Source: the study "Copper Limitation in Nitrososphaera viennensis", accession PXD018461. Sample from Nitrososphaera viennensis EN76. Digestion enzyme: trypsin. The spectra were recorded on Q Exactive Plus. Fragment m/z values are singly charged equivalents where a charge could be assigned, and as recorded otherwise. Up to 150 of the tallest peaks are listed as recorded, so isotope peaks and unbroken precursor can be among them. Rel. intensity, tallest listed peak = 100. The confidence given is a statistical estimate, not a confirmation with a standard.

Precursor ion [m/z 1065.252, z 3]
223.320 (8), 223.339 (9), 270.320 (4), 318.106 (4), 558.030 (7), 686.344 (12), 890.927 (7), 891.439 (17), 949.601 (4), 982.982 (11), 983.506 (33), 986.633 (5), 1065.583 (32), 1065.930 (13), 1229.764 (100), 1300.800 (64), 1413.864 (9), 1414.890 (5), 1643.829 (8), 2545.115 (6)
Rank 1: RELTADGIEC[+57.0215]TLAVNHLAPFLLTSLLLGR
Assignment confidence: 0.60
Other contenders: none close
Fragment annotation: 1229.764 = y11+, 1300.800 = y12+, 1413.864 = y13+, 686.344 = b6+, 1643.829 = b15+, 890.927 = b16++, 982.982 = b18++